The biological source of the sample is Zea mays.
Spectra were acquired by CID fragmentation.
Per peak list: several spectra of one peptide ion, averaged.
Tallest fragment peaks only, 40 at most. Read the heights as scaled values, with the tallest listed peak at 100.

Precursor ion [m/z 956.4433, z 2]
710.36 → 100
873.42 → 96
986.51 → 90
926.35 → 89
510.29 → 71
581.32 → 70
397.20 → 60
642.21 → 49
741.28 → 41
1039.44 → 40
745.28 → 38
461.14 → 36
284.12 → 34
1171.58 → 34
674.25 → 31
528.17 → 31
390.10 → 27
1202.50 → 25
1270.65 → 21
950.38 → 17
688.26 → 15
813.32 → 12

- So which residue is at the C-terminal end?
  Y (tyrosine).

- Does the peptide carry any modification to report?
  Yes, namely carbamidomethylation on C15.

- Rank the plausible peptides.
  DAPIIAEYLGGAVNC(+57.02)DAY [99%]

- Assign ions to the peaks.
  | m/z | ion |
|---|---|
| 284.12 | b3 |
| 390.10 | NC(+57.02)D internal |
| 397.20 | b4 |
| 461.14 | NC(+57.02)DA internal |
| 510.29 | b5 |
| 528.17 | y4 |
| 581.32 | b6 |
| 642.21 | y5 |
| 710.36 | b7 |
| 741.28 | y6 |
| 873.42 | b8 |
| 926.35 | y9 |
| 986.51 | b9 |
| 1039.44 | y10 |
| 1171.58 | b12 |
| 1202.50 | y11 |
| 1270.65 | b13 |

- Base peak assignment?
  The ion b7 accounts for m/z 710.36: the first 7 residues (DAPIIAE), charge 1+.

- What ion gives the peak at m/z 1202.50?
  You are looking at y11 at m/z 1202.50, which corresponds to the last 11 residues (YLGGAVNCDAY), charge 1+.

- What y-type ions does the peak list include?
  y4, y5, y6, y9, y10 and y11.